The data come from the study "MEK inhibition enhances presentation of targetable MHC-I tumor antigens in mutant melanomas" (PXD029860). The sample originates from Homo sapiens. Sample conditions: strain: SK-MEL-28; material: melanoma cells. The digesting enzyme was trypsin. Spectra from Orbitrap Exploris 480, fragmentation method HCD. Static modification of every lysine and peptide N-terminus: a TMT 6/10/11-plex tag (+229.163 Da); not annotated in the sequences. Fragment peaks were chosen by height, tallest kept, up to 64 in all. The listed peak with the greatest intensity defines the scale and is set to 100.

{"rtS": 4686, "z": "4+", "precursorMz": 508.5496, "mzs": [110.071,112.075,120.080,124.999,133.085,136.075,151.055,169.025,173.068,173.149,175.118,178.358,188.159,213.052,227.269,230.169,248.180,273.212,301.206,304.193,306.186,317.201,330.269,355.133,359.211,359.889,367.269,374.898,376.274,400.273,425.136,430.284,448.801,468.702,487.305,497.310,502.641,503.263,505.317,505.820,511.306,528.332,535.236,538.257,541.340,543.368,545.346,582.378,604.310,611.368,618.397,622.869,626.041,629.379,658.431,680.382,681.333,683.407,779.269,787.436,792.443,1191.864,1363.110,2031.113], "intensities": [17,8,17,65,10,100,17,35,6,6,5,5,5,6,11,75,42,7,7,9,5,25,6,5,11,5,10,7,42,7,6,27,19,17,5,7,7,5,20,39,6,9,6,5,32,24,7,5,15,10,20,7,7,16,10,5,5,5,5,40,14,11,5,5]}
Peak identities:
  136.075 imm(Y)
  230.169 tag ion
  376.274 y1
  787.436 b5
  505.820 y4 2+
  541.340 y5 2+
  430.284 b2
  317.201 b1
  543.368 b3
  448.801 y3 2+
  792.443 y9-H2O 2+
  367.269 y2 2+
  497.310 y4-NH3 2+
  622.869 y6 2+
  680.382 y7 2+
Best candidate: SILEDYANYKK
Chance of being right: 0.99
Modified residues: only the fixed ones
Formula: C85[13C]12H154N17[15N]3O26
Precursor error: +1.8 ppm
Matched intensity: 47%
Protein: Mortality factor 4-like protein 1 (MORF4L1, Q9UBU8)
Precursor neutral mass: 2030.169 Da
Specificity: one end was not made by the enzyme